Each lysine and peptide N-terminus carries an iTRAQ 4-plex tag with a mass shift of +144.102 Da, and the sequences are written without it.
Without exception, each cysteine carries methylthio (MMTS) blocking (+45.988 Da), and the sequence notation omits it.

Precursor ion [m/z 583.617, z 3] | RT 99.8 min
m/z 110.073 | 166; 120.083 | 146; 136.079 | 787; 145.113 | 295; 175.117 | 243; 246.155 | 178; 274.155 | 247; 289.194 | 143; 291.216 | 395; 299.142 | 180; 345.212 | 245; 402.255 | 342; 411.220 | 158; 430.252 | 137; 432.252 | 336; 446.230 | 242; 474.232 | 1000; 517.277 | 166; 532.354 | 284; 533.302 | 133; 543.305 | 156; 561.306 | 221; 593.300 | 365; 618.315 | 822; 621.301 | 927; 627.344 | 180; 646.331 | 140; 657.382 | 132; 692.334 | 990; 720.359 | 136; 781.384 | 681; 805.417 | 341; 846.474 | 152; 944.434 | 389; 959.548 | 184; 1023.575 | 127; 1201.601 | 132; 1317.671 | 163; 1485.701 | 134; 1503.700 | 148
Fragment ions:
120.083 → immonium F
136.079 → immonium Y
175.117 → y(1)
246.155 → a(1)
274.155 → b(1)
432.252 → y(4)
446.230 → a(3)
474.232 → b(3)
561.306 → y(5)
593.300 → a(4)
618.315 → y(6)
621.301 → b(4)
692.334 → b(5)
781.384 → y(7)
805.417 → b(6)
944.434 → y(8)
Interpretation: EAEFAIYYGEGISR, confident
Formula: C77[13C]3H117N18[15N]O25; Theoretical neutral mass: 1747.8539 Da; From protein: Protein RecA (recA, B5EQ47); Residues: 257-270; Protein's organism: Acidithiobacillus ferrooxidans; Observed mass: 1747.829 Da; Order taken from the database: A2-E3, G11-S13

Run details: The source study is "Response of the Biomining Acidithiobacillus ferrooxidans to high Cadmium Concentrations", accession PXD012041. Organism(s): Acidithiobacillus ferrooxidans ATCC 53993. Sample details: strain: ATCC 53993; material: cells; itraq mix: control (114), adapted to 100 mM CdSO4 (115), 60 min shock in 75 mM CdSO4 (116). The sample was digested using trypsin. For these measurements the instrument was TripleTOF 5600.